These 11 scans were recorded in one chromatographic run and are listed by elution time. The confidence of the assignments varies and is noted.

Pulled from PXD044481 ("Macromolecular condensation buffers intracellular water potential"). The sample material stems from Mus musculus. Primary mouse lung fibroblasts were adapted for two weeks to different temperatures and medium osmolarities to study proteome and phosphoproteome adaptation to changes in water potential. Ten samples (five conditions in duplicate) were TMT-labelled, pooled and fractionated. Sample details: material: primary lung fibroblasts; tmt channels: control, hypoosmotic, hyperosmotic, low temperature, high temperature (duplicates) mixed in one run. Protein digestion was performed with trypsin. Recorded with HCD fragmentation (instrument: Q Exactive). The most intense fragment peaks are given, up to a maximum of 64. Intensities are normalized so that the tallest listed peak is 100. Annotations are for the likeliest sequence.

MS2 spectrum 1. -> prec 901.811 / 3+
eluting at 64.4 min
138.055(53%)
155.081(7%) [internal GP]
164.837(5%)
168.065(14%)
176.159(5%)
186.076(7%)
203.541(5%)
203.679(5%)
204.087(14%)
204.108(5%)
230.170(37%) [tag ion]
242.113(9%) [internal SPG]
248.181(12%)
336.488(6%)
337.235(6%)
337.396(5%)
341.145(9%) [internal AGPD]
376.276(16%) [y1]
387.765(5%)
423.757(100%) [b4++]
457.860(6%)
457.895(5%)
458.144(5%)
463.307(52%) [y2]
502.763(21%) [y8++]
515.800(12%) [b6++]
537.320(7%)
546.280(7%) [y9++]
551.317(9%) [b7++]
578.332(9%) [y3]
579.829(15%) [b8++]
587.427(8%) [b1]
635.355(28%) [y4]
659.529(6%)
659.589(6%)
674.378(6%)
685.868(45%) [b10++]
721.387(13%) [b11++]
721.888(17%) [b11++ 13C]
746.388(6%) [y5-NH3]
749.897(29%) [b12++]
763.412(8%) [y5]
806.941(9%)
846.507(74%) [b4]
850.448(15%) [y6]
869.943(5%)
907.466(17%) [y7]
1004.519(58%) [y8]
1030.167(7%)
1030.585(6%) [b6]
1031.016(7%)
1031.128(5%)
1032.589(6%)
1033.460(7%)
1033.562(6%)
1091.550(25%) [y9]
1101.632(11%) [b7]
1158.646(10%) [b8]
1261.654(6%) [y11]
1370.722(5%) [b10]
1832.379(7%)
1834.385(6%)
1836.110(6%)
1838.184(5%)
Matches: {"(+229.16)-K(+229.16)SGDPSAGPDAGLSPGSQGDSK(+229.16) at M+1": "high"}
PTMs: a TMT 6/10/11-plex tag on the N-terminus, a TMT 6/10/11-plex tag on K1 and a TMT 6/10/11-plex tag on K22
Intensity explained: 72%
Backbone bonds with an ion: 17 of 21
Order not shown by the fragments: S2-D4, P5-S6, P9-D10

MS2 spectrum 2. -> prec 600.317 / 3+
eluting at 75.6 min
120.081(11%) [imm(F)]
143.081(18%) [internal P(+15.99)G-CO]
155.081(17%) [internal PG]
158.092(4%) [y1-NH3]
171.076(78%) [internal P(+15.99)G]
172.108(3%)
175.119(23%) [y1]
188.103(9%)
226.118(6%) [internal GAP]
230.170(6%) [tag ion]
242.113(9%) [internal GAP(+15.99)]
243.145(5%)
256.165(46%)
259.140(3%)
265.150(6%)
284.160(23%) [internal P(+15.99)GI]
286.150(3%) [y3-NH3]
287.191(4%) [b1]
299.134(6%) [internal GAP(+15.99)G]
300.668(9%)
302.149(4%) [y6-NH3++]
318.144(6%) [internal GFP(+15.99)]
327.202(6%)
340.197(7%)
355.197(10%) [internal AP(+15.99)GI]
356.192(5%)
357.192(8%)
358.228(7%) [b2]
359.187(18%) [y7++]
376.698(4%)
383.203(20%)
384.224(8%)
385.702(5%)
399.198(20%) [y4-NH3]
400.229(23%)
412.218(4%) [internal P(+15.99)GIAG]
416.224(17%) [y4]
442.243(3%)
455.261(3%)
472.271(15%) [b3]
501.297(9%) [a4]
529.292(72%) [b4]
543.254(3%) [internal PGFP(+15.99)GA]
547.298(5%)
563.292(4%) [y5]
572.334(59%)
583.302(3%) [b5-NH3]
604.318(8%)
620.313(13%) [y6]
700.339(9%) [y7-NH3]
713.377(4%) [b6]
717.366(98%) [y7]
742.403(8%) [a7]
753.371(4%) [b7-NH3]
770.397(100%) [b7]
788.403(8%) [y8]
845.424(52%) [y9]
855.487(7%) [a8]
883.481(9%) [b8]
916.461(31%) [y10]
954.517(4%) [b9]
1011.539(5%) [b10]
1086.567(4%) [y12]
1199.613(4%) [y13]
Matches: {"(+229.16)-GANGAP(+15.99)GIAGAPGFP(+15.99)GAR": "low", "(+229.16)-GANGAP(+15.99)GIAGAP(+15.99)GFPGAR": "very low"}
These differ only in where the modification sits.

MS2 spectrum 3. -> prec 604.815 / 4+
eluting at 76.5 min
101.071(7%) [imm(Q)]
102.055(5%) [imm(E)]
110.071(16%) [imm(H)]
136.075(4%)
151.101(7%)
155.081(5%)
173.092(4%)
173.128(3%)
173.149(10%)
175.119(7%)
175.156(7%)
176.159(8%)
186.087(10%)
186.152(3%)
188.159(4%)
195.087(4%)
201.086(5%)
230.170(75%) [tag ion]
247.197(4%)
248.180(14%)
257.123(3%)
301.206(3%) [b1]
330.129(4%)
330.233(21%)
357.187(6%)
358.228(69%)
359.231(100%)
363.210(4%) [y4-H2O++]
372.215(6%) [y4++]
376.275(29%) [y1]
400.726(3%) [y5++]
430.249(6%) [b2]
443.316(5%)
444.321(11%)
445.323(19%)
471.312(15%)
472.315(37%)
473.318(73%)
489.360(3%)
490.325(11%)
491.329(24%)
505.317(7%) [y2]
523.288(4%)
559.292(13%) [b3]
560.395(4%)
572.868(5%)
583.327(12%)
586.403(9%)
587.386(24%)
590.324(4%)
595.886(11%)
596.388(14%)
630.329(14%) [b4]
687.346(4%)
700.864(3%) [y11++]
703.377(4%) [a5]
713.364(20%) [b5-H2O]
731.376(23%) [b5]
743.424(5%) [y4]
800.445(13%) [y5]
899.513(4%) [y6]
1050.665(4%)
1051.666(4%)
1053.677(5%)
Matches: {"(+229.16)-AEEATVGQAEEATVGHTEK(+229.16) at M+1": "high"}
PTMs: a TMT 6/10/11-plex tag on the N-terminus and a TMT 6/10/11-plex tag on K19
Intensity explained: 30%
Backbone bonds with an ion: 11 of 18
Order not shown by the fragments: V6-Q8, A9-T13, H16-T17

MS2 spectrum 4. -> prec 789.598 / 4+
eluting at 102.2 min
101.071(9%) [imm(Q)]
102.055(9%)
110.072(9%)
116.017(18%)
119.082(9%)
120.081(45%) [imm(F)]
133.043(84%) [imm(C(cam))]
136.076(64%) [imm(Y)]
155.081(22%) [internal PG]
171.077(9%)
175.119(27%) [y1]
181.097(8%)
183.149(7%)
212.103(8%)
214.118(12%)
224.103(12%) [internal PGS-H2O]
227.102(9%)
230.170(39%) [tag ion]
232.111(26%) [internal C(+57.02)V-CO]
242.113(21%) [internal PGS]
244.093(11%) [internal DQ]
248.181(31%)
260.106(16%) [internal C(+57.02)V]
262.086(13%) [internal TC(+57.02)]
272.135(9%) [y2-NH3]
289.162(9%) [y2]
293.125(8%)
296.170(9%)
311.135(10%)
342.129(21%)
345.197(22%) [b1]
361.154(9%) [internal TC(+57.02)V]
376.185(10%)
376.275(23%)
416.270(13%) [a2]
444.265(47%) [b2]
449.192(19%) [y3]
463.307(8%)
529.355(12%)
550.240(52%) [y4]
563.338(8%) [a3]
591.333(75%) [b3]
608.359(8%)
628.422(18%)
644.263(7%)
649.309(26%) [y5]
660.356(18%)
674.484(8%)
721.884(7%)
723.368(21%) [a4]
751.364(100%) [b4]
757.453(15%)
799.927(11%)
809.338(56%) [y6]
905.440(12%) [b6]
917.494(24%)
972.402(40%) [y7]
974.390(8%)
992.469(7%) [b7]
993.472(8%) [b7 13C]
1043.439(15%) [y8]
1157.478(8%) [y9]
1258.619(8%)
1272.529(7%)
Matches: {"(+229.16)-DVFC(+57.02)PGSSTC(+57.02)VVDQTNNAYC(+57.02)VTC(+57.02)NR at M+2": "fairly high"}
PTMs: a TMT 6/10/11-plex tag on the N-terminus, carbamidomethylation on C4, carbamidomethylation on C10, carbamidomethylation on C20 and carbamidomethylation on C23
Intensity explained: 72%
Backbone bonds with an ion: 15 of 24
Order not shown by the fragments: P5-G6, S8-N16

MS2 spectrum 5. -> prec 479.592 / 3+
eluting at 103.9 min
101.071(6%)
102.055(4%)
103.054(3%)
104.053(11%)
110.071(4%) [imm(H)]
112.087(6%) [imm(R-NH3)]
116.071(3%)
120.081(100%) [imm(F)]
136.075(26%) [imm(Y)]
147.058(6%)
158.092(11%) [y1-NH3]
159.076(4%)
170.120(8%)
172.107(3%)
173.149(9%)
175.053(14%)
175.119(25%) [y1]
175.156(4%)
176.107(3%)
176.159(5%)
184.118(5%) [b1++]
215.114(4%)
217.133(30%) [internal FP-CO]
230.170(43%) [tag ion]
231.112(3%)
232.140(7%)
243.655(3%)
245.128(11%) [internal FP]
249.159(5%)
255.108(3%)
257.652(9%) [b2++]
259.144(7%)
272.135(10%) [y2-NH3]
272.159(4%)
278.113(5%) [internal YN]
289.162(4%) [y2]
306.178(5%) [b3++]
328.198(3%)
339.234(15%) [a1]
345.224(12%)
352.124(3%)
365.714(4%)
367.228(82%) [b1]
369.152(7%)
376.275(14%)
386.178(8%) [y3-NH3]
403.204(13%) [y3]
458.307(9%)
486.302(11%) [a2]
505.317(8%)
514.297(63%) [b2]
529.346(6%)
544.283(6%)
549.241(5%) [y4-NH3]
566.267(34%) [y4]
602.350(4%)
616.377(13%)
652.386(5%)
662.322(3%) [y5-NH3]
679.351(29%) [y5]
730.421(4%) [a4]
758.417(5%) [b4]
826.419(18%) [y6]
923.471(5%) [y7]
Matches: {"(+229.16)-HFPFLYNNR": "high"}
PTMs: a TMT 6/10/11-plex tag on the N-terminus
Intensity explained: 73%
Backbone bonds with an ion: 8 of 8
Order not shown by the fragments: none

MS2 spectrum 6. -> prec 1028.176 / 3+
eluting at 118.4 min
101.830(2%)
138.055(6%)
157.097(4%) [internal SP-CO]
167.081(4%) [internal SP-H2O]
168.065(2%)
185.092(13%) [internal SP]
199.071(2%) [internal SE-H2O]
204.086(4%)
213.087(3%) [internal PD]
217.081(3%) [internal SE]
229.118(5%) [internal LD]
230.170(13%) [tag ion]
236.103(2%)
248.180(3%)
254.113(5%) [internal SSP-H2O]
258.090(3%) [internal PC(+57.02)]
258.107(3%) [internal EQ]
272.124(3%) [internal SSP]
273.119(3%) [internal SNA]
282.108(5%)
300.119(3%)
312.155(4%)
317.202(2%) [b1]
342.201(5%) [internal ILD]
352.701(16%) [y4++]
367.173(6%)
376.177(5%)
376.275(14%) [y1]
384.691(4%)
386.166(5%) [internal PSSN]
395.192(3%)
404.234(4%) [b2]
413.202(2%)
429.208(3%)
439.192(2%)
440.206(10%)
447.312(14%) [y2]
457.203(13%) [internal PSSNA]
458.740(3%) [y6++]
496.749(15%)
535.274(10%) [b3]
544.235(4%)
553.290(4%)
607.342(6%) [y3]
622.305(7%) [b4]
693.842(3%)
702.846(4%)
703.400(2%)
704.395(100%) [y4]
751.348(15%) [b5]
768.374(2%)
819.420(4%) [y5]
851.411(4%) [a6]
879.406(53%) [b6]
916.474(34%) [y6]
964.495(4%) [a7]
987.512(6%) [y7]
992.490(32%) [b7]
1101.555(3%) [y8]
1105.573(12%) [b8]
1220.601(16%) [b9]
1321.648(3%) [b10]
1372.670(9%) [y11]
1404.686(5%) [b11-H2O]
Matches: {"(+229.16)-SSMSEQILDTTLSSPSSNAPDPC(+57.02)AK(+229.16) at M+1": "high"}
PTMs: a TMT 6/10/11-plex tag on the N-terminus, carbamidomethylation on C23 and a TMT 6/10/11-plex tag on K25
Intensity explained: 82%
Backbone bonds with an ion: 19 of 24
Order not shown by the fragments: T11-S14, P15-S17

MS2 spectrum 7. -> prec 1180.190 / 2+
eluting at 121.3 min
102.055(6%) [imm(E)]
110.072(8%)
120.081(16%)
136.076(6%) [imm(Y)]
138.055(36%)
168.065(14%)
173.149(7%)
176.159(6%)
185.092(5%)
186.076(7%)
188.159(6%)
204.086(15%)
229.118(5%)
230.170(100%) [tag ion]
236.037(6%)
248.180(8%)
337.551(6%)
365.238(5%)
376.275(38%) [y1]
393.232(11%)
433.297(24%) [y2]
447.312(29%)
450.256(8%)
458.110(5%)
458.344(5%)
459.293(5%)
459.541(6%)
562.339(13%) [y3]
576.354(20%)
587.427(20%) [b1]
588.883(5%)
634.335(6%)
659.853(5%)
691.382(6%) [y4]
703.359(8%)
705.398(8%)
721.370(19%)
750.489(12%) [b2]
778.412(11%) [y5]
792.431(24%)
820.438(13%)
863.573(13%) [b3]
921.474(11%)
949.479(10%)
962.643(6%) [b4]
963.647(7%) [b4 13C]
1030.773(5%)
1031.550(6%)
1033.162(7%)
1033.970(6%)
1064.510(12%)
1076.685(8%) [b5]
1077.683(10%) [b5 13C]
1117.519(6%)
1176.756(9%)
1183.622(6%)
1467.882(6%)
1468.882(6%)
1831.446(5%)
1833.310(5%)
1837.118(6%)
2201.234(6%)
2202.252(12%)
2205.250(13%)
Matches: {"(+229.16)-K(+229.16)YIVNVYQISEEGK(+229.16) at M+2": "fairly high", "(+229.16)-K(+229.16)YIVNVYQ(+0.98)ISEEGK(+229.16) at M+1": "very low"}
Either deamidation, or the instrument picked a heavier isotope.
PTMs: a TMT 6/10/11-plex tag on the N-terminus, a TMT 6/10/11-plex tag on K1 and a TMT 6/10/11-plex tag on K14
Intensity explained: 38%
Backbone bonds with an ion: 10 of 13
Order not shown by the fragments: V6-I9

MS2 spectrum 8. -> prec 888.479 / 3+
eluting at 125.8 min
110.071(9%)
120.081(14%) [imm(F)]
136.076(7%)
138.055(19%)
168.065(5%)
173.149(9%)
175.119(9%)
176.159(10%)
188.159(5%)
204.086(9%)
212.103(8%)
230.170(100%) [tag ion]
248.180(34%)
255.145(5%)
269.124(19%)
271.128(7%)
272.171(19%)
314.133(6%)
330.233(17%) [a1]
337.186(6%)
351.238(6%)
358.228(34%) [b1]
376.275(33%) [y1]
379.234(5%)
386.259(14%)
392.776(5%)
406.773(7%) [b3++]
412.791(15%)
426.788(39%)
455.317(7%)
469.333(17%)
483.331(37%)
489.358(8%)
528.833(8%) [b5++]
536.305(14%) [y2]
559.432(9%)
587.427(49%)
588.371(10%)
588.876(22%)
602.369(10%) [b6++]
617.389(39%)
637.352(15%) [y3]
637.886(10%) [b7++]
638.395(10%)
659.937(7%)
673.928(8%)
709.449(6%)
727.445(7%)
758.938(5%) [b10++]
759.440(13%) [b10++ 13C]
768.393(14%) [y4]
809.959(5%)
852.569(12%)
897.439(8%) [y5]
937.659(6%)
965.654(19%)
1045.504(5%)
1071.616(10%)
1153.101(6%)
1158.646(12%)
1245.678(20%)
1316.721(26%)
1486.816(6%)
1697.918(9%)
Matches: {"(+229.16)-QPK(+229.16)PFFAAGNTFEMTC(+57.02)K(+229.16) at M+2": "fairly high"}
PTMs: a TMT 6/10/11-plex tag on the N-terminus, a TMT 6/10/11-plex tag on K3, carbamidomethylation on C16 and a TMT 6/10/11-plex tag on K17
Intensity explained: 32%
Backbone bonds with an ion: 11 of 16
Order not shown by the fragments: P2-K3, P4-F5, A8-N10, T11-F12

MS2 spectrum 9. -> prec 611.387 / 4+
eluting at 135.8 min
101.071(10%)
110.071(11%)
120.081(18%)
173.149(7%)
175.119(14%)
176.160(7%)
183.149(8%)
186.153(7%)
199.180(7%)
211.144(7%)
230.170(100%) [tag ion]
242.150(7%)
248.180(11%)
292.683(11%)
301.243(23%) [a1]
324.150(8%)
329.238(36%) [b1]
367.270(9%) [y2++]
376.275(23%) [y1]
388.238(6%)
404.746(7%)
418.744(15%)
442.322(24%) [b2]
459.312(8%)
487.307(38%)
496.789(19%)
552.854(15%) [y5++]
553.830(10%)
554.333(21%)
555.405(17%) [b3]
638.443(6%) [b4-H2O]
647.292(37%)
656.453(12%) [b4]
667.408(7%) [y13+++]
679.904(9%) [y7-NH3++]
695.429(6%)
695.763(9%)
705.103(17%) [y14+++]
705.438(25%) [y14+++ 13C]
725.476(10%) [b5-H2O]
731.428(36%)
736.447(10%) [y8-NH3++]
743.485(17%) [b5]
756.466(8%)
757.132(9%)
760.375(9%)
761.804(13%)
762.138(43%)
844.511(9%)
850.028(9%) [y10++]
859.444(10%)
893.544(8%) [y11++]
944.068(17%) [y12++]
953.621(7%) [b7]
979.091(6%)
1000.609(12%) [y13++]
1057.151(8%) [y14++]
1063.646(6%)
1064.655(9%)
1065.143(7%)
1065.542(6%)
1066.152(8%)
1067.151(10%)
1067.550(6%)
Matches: {"(+229.16)-VILTSPLIRDELEK(+229.16)K(+229.16) at M+1": "fairly high"}
PTMs: a TMT 6/10/11-plex tag on the N-terminus, a TMT 6/10/11-plex tag on K14 and a TMT 6/10/11-plex tag on K15
Intensity explained: 45%
Backbone bonds with an ion: 9 of 14
Order not shown by the fragments: P6-L7, I8-D10, E11-E13

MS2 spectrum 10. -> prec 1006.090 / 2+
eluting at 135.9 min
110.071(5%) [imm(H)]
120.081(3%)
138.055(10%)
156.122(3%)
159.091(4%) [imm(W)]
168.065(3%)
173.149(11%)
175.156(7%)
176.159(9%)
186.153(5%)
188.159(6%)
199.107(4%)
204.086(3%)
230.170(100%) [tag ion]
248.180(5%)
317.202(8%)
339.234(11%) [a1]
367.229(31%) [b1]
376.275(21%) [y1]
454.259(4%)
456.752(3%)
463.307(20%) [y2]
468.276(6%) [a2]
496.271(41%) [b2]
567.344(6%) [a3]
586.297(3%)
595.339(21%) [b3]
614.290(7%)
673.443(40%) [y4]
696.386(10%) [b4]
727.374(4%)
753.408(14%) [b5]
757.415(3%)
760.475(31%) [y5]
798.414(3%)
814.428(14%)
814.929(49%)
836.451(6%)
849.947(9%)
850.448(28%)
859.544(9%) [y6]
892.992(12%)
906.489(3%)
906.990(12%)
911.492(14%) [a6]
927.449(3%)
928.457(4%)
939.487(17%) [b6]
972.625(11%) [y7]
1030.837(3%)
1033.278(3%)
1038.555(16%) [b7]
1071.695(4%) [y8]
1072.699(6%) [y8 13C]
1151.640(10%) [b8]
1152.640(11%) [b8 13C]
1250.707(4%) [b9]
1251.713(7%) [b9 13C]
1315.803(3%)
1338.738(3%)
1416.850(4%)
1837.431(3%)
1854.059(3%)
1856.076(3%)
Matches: {"(+229.16)-HEVTGWVLVSPLSK(+229.16) at M+1": "high"}
PTMs: a TMT 6/10/11-plex tag on the N-terminus and a TMT 6/10/11-plex tag on K14
Intensity explained: 64%
Backbone bonds with an ion: 12 of 13
Order not shown by the fragments: P11-L12

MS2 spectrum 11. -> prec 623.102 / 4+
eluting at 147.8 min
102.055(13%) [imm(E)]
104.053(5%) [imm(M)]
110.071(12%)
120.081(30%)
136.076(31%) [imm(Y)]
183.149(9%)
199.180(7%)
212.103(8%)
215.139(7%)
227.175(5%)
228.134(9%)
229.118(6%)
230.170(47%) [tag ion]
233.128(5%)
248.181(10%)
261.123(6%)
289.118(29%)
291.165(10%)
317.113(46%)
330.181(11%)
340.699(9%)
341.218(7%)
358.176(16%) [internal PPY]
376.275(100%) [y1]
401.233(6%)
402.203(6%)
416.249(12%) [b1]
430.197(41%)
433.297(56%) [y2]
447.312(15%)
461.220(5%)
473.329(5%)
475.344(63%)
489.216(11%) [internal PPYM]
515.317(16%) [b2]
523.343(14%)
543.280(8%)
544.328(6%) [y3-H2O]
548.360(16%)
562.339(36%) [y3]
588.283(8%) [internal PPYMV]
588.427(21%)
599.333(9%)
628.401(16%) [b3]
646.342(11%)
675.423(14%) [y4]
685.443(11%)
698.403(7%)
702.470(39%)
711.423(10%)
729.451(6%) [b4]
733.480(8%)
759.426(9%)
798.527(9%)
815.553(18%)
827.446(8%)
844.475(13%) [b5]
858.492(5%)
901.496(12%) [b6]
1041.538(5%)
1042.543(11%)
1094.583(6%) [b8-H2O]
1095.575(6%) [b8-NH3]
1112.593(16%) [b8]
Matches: {"(+229.16)-WVLTDGPNPPYMVLLEGK(+229.16) at M+2": "high"}
PTMs: a TMT 6/10/11-plex tag on the N-terminus and a TMT 6/10/11-plex tag on K18
Intensity explained: 43%
Backbone bonds with an ion: 11 of 17
Order not shown by the fragments: P7-N8, P9-L14